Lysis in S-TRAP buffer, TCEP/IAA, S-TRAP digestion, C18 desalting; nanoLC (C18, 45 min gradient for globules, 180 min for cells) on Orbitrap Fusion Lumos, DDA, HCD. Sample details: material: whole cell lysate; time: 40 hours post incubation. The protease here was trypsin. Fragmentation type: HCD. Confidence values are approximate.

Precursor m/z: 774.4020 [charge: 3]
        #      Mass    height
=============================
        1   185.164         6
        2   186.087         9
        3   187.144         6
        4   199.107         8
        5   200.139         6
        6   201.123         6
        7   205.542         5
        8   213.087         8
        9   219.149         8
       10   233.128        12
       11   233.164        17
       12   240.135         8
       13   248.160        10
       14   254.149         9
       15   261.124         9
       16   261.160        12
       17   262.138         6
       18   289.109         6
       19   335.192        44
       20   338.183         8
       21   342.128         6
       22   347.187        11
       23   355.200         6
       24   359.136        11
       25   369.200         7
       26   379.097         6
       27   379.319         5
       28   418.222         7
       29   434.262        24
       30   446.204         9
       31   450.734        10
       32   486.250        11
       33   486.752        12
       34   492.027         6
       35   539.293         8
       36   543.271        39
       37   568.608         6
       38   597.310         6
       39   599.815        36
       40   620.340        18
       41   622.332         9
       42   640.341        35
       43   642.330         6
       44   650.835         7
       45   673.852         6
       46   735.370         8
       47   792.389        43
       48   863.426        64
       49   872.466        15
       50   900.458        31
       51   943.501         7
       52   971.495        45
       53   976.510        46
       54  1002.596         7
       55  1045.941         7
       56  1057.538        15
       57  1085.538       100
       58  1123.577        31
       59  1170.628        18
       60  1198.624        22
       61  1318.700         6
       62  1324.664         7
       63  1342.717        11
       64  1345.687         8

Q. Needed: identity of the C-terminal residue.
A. K, that is, lysine.

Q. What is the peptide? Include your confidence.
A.
#1 RPGVETPYANLFLAGDWVSTK (0.99)

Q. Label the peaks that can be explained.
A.
- y2, 248.160
- y3, 335.192
- y4, 434.262
- y5, 620.340
- y6, 735.370
- y7, 792.389
- y8, 863.426
- y9, 976.510
- y10, 1123.577
- b5, 539.293
- b6, 640.341
- b7(2+), 369.200
- b8, 900.458
- b8(2+), 450.734
- b9, 971.495
- b9(2+), 486.250
- b10, 1085.538
- b10(2+), 543.271
- b11, 1198.624
- b11(2+), 599.815
- b12, 1345.687
- b6-H2O, 622.332
- a8, 872.466
- a9, 943.501
- a10, 1057.538
- a11, 1170.628
- AN internal, 186.087
- TP internal, 199.107
- PY-CO internal, 233.128
- LF-CO internal, 233.164
- PGV internal, 254.149
- PY internal, 261.124
- LF internal, 261.160
- GDW internal, 359.136
- PYAN internal, 446.204
- b9(2+)+i, 486.752

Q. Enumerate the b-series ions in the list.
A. b5, b6, b7, b8, b9, b10, b11 and b12.

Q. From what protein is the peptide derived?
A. Carotenoid phi-ring synthase (crtU, Q8KFK3), residues 586 to 606.